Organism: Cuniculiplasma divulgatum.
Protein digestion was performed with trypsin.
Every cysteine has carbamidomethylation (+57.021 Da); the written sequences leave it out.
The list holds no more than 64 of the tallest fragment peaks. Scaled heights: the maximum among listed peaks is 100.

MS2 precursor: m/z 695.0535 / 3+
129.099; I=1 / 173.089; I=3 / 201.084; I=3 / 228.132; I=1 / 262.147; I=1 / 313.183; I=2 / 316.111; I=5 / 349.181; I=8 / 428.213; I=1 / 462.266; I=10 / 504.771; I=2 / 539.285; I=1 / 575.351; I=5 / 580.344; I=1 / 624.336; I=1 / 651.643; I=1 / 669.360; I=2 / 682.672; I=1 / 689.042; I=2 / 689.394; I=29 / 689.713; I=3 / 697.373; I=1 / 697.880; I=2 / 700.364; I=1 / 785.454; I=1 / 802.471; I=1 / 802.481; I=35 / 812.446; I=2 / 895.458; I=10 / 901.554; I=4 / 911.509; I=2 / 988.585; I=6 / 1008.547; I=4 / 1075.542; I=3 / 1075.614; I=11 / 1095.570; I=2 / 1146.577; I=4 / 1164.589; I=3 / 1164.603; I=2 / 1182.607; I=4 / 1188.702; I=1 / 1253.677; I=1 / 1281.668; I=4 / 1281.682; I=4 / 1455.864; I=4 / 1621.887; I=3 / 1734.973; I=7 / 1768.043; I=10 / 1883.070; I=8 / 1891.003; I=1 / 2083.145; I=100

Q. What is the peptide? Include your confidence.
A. AEDPSKPGIISSVINLISSR [0.99]

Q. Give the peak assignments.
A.
  262.147 y2
  349.181 y3
  462.266 y4
  575.351 y5
  689.394 y6
  802.481 y7
  901.554 y8
  988.585 y9
  1075.614 y10
  1188.702 y11
  1455.864 y14
  1768.043 y17
  1883.070 y18
  201.084 b2
  316.111 b3
  895.458 b9
  1008.547 b10
  504.771 b10++
  1095.570 b11
  1182.607 b12
  1281.668 b13
  697.880 b14++
  1621.887 b16
  1734.973 b17
  911.509 b18++
  785.454 y7-NH3
  539.285 b11-H2O++
  1164.589 b12-H2O
  1891.003 b19-H2O
  173.089 a2
  1253.677 a13
  689.042 p-H2O+++
  2083.145 p
  428.213 internal-DPSK
  580.344 internal-PSKPGI

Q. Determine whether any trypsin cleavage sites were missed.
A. None were missed.